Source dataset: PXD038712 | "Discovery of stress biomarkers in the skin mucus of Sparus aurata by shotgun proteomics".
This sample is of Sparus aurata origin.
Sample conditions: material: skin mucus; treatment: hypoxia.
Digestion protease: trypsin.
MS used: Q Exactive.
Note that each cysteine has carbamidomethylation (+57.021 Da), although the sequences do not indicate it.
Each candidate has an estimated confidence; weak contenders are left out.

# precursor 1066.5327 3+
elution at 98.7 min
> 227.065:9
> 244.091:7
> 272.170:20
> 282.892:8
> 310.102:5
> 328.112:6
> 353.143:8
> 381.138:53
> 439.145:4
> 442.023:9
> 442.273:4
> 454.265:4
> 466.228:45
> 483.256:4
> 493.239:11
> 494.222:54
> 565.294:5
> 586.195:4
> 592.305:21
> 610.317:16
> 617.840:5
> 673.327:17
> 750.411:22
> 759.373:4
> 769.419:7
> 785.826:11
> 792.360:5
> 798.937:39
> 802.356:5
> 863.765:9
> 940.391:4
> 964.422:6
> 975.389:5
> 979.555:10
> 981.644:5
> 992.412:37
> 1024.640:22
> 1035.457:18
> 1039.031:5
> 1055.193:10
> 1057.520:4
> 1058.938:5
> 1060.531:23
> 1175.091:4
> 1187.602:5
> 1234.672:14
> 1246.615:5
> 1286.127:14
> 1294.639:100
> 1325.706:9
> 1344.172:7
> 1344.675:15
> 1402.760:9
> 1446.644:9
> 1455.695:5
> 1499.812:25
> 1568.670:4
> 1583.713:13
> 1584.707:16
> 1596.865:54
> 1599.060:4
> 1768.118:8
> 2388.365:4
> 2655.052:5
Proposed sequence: QPDGLVPGSAAENNNHPPPAPSAPLPSLAEPR
Probability: 90%
Molecular formula: C139H217N41O46; Theoretical neutral mass: 3196.5901 Da; Error: -4.3 ppm; Bonds covered: 9 of 31; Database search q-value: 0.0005; Source protein: Septin 9a (SEPTIN9, A0A671XAH9); Protein positions: 245-276; Organism: Sparus aurata; Neutral mass: 3196.576 Da
Interpreted peaks: 244.09 -> EN internal, 272.17 -> y2, 381.14 -> b4-NH3, 493.24 -> b5-H2O, 494.22 -> b5-NH3, 592.31 -> b6-H2O, 610.32 -> b6, 617.84 -> y12++, 750.41 -> y15++, 769.42 -> y7, 792.36 -> b16-H2O++, 798.94 -> y16++, 979.56 -> y9, 1060.53 -> precursor-H2O+++, 1234.67 -> y12, 1286.13 -> y26-NH3++, 1294.64 -> y26++, 1344.17 -> y27++, 1344.68 -> y27++ iso1, 1402.76 -> y14, 1446.64 -> b15-H2O, 1499.81 -> y15, 1583.71 -> b16-H2O, 1584.71 -> b16-NH3, 1596.87 -> y16